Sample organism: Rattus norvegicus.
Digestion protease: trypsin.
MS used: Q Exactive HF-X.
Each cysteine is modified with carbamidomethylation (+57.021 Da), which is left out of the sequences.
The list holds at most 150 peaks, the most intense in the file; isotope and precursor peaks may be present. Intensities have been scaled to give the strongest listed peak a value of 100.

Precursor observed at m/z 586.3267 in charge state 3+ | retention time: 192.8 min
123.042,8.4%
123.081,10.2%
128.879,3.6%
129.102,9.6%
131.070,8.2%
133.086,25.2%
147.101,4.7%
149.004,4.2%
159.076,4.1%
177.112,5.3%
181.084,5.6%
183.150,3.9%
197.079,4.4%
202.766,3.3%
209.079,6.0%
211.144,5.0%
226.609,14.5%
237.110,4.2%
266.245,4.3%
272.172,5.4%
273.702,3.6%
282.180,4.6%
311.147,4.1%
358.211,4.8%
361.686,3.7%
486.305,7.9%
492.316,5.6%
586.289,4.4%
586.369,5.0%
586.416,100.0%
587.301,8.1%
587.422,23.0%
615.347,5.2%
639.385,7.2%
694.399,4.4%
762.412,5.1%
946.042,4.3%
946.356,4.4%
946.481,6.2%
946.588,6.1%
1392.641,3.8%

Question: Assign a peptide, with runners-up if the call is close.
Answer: PIAPIFIQDFETLPR - secure

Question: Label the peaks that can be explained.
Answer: y2 = 272.172, y4 = 486.305, y5 = 615.347, y6 = 762.412, b2 = 211.144, b3 = 282.180, b5 = 492.316, b6 = 639.385, a2 = 183.150, PIF internal = 358.211